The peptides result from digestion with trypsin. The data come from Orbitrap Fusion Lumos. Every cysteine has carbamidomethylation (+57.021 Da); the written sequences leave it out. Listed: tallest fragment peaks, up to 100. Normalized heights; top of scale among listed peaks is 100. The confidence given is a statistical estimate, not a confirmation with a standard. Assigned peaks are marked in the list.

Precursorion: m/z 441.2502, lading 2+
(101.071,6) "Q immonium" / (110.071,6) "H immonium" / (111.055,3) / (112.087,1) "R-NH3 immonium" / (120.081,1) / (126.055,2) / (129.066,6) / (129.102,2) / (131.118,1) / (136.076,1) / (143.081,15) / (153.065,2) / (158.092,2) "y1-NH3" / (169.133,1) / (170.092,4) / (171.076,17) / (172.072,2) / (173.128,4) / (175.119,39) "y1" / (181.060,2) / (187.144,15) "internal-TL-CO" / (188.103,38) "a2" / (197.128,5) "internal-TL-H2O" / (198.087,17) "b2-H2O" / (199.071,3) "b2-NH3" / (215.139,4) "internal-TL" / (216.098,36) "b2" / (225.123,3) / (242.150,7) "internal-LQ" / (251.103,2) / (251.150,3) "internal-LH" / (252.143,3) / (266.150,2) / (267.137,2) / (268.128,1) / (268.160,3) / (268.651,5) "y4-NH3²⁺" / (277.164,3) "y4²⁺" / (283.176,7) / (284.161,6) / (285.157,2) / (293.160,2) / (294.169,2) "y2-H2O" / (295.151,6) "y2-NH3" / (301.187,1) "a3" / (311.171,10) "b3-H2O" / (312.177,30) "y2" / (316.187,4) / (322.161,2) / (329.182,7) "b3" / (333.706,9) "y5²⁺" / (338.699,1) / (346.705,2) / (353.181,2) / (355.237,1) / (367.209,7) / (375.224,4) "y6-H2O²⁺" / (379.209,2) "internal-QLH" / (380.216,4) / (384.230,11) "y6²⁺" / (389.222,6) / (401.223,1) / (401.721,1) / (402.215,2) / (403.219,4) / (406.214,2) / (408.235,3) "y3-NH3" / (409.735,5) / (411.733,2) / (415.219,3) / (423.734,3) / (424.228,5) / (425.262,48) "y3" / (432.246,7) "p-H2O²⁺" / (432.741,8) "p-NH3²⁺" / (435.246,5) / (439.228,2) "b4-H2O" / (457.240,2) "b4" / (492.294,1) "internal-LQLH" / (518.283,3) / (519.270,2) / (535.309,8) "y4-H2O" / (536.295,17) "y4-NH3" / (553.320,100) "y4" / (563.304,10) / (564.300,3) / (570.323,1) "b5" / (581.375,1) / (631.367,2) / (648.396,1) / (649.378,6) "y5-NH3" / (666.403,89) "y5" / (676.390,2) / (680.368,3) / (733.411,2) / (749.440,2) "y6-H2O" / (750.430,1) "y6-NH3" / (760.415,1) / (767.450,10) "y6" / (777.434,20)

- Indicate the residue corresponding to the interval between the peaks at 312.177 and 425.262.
  The gap comes to 113.085. The residue that fits is leucine or isoleucine (L/I), residue mass 113.084.

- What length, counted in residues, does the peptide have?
  The peptide has 7 residues.

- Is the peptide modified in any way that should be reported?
  Negative.

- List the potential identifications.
  NTLQLHR (near certain)

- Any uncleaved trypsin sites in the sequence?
  No missed sites.

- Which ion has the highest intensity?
  mz=553.320; ion=y4; description=the last 4 residues (QLHR), charge 1+